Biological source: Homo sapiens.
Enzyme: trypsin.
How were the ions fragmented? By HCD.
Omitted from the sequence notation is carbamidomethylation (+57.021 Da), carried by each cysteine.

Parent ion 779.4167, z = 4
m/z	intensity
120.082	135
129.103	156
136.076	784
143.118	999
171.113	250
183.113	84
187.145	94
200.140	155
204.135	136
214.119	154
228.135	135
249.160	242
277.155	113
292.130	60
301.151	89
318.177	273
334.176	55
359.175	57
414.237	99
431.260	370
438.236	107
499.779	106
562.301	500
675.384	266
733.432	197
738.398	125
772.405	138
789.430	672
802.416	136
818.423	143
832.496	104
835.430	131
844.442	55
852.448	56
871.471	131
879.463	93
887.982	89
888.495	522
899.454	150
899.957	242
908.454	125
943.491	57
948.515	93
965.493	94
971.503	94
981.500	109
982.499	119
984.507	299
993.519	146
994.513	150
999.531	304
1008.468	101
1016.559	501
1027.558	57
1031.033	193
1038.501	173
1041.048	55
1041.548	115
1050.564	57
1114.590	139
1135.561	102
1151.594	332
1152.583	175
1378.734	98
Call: GIYSFSFHVIKVYQSQTIQVNLMLNGK
Conf.: 0.99
PTMs: none
Formula: C144H224N36O39S
Calculated monoisotopic mass: 3113.6372 Da
Precursor mass error: +0.2 ppm
Source protein: Cerebellin-4 (CBLN4, Q9NTU7)
Residues: 118-144
Observed mass: 3113.638 Da
Assigned peaks: 204.135: y2; 318.177: y3; 431.260: y4; 562.301: y5; 675.384: y6; 789.430: y7; 888.495: y8; 1016.559: y9; 171.113: b2; 334.176: b3; 1038.501: b9; 1151.594: b10; 1378.734: b12; 835.430: b14++; 993.519: b17++; 129.103: y1-H2O; 301.151: y3-NH3; 414.237: y4-NH3; 772.405: y7-NH3; 871.471: y8-NH3; 999.531: y9-NH3; 984.507: b17-H2O++; 1041.048: b18-H2O++; 1041.548: b18-NH3++; 143.118: a2; 200.140: internal QV-CO; 214.119: internal VN; 228.135: internal QV; 249.160: internal IY-CO; 277.155: internal IY; 292.130: internal YQ; 359.175: internal NLM; 120.082: F immonium; 136.076: Y immonium